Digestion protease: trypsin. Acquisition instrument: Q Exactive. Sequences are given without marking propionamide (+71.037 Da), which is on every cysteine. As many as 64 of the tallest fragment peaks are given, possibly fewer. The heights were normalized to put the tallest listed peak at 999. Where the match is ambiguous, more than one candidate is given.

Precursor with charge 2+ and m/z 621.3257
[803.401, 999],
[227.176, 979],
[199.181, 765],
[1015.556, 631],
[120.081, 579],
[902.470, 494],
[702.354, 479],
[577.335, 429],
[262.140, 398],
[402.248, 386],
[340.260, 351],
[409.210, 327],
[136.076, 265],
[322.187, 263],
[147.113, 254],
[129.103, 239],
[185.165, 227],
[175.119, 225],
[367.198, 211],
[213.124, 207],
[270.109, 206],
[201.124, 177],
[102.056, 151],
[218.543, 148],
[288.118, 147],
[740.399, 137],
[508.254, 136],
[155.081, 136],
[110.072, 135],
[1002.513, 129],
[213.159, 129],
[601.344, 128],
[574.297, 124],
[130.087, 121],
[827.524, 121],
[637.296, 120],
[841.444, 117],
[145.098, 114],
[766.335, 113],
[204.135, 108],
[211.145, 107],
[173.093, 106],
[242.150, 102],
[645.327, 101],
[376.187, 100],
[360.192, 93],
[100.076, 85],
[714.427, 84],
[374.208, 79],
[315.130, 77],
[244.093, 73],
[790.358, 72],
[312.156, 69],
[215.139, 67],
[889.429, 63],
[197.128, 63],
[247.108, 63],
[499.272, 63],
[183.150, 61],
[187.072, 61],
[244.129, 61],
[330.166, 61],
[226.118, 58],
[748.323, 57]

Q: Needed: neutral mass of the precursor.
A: 1240.637 Da, where the mass equals 2 times (m/z − 1.00728).

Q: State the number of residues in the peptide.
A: The peptide is 11 residues long.

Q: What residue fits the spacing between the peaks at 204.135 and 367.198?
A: The two peaks differ by 163.063; this matches tyrosine (Y), residue mass 163.063.

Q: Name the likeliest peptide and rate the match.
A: ATDLTYPLYGK (firm, 99%)

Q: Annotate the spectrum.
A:
129.10,y1-H2O
130.09,y1-NH3
136.08,imm. Y
145.10,a2
147.11,y1
155.08,b2-H2O
173.09,b2
204.14,y2
270.11,b3-H2O
288.12,b3
367.20,y3
577.34,y5
740.40,y6
841.44,y7

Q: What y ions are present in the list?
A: y1, y2, y3, y5, y6 and y7.

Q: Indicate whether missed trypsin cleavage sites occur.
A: Count: 0.

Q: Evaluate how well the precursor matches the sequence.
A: Referenced to the computed m/z of 621.3243, the error is +2.3 ppm.

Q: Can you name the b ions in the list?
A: b2 and b3.